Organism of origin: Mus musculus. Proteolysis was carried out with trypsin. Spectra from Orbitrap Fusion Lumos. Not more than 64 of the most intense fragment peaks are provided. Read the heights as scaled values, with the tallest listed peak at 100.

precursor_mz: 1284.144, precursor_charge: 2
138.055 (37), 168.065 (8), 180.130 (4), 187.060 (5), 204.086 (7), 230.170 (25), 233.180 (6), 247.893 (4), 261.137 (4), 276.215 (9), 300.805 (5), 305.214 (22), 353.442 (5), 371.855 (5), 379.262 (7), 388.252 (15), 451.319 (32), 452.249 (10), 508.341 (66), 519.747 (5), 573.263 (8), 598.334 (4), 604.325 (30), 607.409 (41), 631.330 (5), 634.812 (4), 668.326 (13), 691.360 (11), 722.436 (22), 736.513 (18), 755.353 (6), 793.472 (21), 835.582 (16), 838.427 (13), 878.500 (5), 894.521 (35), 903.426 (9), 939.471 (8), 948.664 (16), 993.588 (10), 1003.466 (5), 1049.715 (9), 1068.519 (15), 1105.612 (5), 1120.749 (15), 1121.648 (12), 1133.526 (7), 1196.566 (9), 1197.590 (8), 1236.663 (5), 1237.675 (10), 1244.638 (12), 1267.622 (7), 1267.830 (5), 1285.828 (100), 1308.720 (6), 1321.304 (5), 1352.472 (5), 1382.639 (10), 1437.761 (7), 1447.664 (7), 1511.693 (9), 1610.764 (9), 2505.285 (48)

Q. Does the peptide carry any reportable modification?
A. Yes. Reportable: a TMTpro tag on the N-terminus, oxidation on M1 and a TMTpro tag on K18.

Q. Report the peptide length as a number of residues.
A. A total of 18 residues.

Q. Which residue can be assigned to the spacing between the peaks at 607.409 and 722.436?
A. The residue matching the gap of 115.027 is aspartate (D), residue mass 115.027.

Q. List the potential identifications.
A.
  [+304.2071]-M[+15.9949]TDSFTEQADQVTADVGK[+304.2071]	0.99

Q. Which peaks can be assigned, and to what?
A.
m/z 305.21: intact tag
m/z 451.32: y1
m/z 452.25: b1
m/z 508.34: y2
m/z 604.33: b3-64
m/z 607.41: y3
m/z 668.33: b3
m/z 691.36: b4-64
m/z 722.44: y4
m/z 755.35: b4
m/z 793.47: y5
m/z 838.43: b5-64
m/z 894.52: y6
m/z 939.47: b6-64
m/z 993.59: y7
m/z 1003.47: b6
m/z 1068.52: b7-64
m/z 1121.65: y8
m/z 1196.57: b8-64
m/z 1236.66: y9
m/z 1382.64: b10-64

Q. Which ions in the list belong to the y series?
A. y1, y2, y3, y4, y5, y6, y7, y8 and y9.

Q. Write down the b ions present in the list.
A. b1, b3, b4 and b6.

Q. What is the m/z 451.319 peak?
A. The identity of the m/z 451.319 peak is y1: the last residue (K), charge 1+.

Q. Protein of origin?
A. Dihydropteridine reductase (Qdpr, Q8BVI4), residues 53 to 70.